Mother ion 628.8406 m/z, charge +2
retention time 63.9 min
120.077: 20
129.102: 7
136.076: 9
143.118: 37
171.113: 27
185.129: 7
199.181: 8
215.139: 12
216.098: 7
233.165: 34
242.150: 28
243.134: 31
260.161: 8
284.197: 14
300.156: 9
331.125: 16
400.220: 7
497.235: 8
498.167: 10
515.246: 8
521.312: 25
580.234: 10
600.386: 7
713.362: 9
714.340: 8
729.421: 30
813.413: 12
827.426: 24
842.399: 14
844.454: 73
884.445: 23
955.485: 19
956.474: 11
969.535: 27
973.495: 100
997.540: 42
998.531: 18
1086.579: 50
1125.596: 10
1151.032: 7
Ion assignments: 260.161 = y2, 600.386 = y5, 729.421 = y6, 844.454 = y7, 973.495 = y8, 1086.579 = y9, 171.113 = b2, 284.197 = b3, 813.413 = b7, 884.445 = b8, 997.540 = b9, 1125.596 = b10, 242.150 = y2-H2O, 243.134 = y2-NH3, 827.426 = y7-NH3, 955.485 = y8-H2O, 956.474 = y8-NH3, 143.118 = a2, 969.535 = a9, 185.129 = AL internal
ID: GLLEDERALQL 99%
Modifications: none
Chemical formula: C54H93N15O19
Mass error: -8.4 ppm
Bond coverage: 9 of 10
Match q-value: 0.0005
Precursor neutral mass: 1255.667 Da
Order not fixed by the main ion series: G1-L2

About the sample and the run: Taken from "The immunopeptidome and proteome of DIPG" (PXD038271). The sample originates from Homo sapiens. Sample conditions: strain: SU-DIPG35; material: cultured cells; health: diffuse intrinsic pontine glioma; medium: tumor stem medium; extract: HLA-A2 peptide pull-down (BB7.2); method: Q Exactive Plus, nanoLC-MS/MS DDA. Take into account that no protease digestion was applied to these peptides.